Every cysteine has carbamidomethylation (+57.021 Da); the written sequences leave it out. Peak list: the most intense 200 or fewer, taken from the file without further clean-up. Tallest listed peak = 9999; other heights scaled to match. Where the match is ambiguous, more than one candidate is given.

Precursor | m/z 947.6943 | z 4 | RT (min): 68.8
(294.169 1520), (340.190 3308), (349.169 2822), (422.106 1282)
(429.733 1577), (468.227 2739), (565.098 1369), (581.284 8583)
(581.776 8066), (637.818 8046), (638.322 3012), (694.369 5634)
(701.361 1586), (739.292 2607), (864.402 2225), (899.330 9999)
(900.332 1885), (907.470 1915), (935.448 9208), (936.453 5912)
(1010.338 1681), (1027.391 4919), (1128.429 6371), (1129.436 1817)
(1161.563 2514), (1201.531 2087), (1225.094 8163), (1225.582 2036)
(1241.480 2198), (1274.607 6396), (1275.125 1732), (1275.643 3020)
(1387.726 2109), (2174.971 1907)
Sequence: RHPYFYAPELLYYAEKYNEVLTQCCTESDK (90%)
Mods: only the fixed ones
Chemical formula: C171H247N41O53S2
Calculated mass: 3786.7334 Da
Share of listed intensity explained: 73%
Protein's organism: Rattus norvegicus
Stretches of unproven order: R1-H2, P3-F5, P8-E9, Y12-L21, C25-E27, S28-K30
Fragment annotation:
349.169: y3
739.292: y6
899.330: y7
1027.391: y8
1128.429: y9
294.169: b2
701.361: b5
864.402: b6
935.448: b7
468.227: b7++
1161.563: b9
581.284: b9++
1274.607: b10
637.818: b10++
1387.726: b11
694.369: b11++
1010.338: y8-NH3
340.190: int. PEL
638.322: b10++ iso1
900.332: y7 iso1
936.453: b7 iso1
1129.436: y9 iso1

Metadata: Species: Rattus norvegicus. Cells lysed in IP lysis buffer; media proteins acetone-precipitated; urea denaturation, TCEP reduction, iodoacetamide alkylation, trypsin digestion, C18 tip desalting; LC-MS/MS on Q Exactive. Cleavage enzyme: trypsin. Recorded on Q Exactive.